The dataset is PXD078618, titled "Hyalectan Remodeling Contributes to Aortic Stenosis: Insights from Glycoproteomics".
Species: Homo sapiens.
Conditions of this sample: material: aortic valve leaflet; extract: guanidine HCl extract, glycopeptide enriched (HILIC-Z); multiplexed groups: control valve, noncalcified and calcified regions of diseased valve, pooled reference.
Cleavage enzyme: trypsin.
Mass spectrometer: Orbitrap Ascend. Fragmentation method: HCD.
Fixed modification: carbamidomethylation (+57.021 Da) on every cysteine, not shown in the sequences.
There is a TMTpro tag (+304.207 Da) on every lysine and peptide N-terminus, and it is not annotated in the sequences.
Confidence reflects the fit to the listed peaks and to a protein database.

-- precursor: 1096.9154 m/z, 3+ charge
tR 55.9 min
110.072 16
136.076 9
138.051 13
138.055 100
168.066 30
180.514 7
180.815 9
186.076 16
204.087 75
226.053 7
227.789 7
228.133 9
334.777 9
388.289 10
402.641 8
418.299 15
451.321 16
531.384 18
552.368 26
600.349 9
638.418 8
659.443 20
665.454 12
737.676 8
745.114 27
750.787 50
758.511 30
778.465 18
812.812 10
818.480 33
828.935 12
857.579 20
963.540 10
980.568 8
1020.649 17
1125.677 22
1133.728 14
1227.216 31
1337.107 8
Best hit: LLQVVYLHSNNITK with an N-glycan of about 1038 Da, composition not settled, fairly confident
Measured neutral mass: 3287.724 Da
Peak identities: Imm-H = 110.072, Imm-Y = 136.076, HexNAc fragment oxonium = 138.055, HexNAc-2H2O oxonium = 168.066, HexNAc-H2O oxonium = 186.076, HexNAc oxonium = 204.087, int(QV) = 228.133, b1 = 418.299, y1 = 451.321, b2 = 531.384, y2 = 552.368, b3 = 659.443, y3 = 665.454, Y0^3 = 750.787, b4 = 758.511, Y1^3 = 818.480, b5 = 857.579, y6-17 = 963.540, y6 = 980.568, b6 = 1020.649, Y0^2 = 1125.677, b7 = 1133.728, Y1^2 = 1227.216